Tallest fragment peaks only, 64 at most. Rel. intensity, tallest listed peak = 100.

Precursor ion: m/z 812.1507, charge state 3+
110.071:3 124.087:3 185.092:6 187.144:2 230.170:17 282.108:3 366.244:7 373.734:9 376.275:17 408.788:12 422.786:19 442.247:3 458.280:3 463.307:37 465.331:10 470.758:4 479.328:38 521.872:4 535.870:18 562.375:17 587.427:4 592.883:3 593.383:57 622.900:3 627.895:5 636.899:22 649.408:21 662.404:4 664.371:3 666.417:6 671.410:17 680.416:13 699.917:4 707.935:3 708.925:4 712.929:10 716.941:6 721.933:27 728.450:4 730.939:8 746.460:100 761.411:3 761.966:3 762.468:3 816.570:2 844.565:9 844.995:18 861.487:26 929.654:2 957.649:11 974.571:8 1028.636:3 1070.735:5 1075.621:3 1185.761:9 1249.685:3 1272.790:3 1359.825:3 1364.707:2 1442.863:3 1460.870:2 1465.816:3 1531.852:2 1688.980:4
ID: (+229.16)-K(+229.16)GSLLIDSSTIDPSVSK(+229.16)
Estimated confidence: confident, 99%
Not ruled out: none close
Modified residues: a TMT 6/10/11-plex tag on the N-terminus, a TMT 6/10/11-plex tag on K1 and a TMT 6/10/11-plex tag on K17 | Elemental formula: C99[13C]12H191N22[15N]3O34 | Calculated monoisotopic mass: 2433.4299 Da | Mass error: +0.2 ppm | Bonds covered: 15 of 16 | From protein: 3-hydroxyisobutyrate dehydrogenase, mitochondrial (Hibadh, Q99L13) | Location: 124-140 | Species: Mus musculus | Precursor neutral mass: 2433.430 Da
Assigned peaks:
185.092,int. PS
230.170,cleaved tag
366.244,b3²⁺
373.734,y5²⁺
376.275,y1
422.786,b4²⁺
463.307,y2
479.328,b5²⁺
535.870,b6²⁺
562.375,y3
587.427,b1
593.383,b7²⁺
627.895,b8-H2O²⁺
636.899,b8²⁺
649.408,y4
671.410,b9-H2O²⁺
680.416,b9²⁺
721.933,b10-H2O²⁺
728.450,y5-H2O
730.939,b10²⁺
746.460,y5
816.570,a4
844.565,b4
844.995,b12²⁺
861.487,y6
929.654,a5
957.649,b5
974.571,y7
1070.735,b6
1075.621,y8
1185.761,b7
1249.685,y10
1272.790,b8
1359.825,b9
1364.707,y11
1442.863,b10-H2O
1460.870,b10
1688.980,b12

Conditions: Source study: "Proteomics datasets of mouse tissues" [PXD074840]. The sample was obtained from Mus musculus. Sample details: strain: C57BL/6N; sex: male and female mixed in TMT set. Digestion of the proteins employed trypsin. For these measurements the instrument was Orbitrap Exploris 240 and fragmentation was done by HCD.